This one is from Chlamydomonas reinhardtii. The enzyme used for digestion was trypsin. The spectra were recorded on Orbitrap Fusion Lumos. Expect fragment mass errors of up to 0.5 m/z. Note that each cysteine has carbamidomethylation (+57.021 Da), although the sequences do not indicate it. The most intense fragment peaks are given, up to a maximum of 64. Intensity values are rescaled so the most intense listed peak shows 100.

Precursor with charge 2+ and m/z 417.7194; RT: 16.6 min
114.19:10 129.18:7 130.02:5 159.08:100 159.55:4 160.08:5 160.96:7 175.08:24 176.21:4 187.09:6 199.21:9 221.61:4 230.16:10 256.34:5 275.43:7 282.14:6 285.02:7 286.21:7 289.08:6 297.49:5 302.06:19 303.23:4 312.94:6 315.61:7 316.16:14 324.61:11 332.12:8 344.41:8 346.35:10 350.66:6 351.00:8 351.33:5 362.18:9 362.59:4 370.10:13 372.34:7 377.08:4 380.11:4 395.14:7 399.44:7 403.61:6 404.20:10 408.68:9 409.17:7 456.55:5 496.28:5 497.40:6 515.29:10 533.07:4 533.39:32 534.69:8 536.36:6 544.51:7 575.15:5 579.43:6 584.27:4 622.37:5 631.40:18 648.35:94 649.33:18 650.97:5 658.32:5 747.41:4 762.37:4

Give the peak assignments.
y1 at 175.08 | y2 at 303.23 | y3 at 404.20 | y4 at 533.39 | y5 at 648.35 | y5(2+) at 324.61 | y6 at 747.41 | b2 at 187.09 | b3 at 302.06 | y4-18 at 515.29 | a2 at 159.08 | precursor-18(2+) at 408.68 | y5 isotope at 649.33

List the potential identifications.
SVDETKR (very strong)

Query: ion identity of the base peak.
The peak at m/z 159.08 comes from a2, that is, the first 2 residues (SV), charge 1+, minus CO.

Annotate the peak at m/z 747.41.
The signal at m/z 747.41 is annotated y6: the last 6 residues (VDETKR), charge 1+.